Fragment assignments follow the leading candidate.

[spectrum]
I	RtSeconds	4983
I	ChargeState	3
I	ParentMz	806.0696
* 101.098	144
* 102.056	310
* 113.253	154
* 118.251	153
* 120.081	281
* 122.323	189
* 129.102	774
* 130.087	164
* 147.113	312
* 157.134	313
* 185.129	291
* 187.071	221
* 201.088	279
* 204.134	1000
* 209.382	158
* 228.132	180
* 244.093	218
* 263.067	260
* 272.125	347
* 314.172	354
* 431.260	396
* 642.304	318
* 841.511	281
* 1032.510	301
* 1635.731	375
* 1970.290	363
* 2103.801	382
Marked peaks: y(1)+ +K = 147.11 | y(2)+ +G = 204.13 | y(4)+ +NI = 431.26 | b(2)+ +LA = 185.13 | b(3)+ +E = 314.17 | b(6)+ +AEQ = 642.30 | y(1)-H2O+ = 129.10 | y(1)-NH3+ = 130.09 | a(2)+ = 157.13 | int(ADG) = 244.09 | int(AEA) = 272.13 | imm. E = 102.06
Peptide call: LAEAEQAIADGAEEIDM[Oxidation]VINIGK
Estimated probability: 0.90
Modifications: oxidation on M17 | Chemical formula: C102H170N26O39S | Intensity explained: 56% | Bonds covered: 6 of 22 | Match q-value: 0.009 | Protein match: Deoxyribose-phosphate aldolase (deoC, A0A0B7GYM3) | Position in protein: 74-96 | Order taken from the database: L1-A2, A4-Q6, A7-I19, N20-I21

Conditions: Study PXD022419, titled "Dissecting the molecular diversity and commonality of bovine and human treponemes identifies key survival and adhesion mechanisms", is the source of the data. The sample: material: cell pellet. Proteins were cut into peptides with trypsin. Note that the instrument was Q Exactive.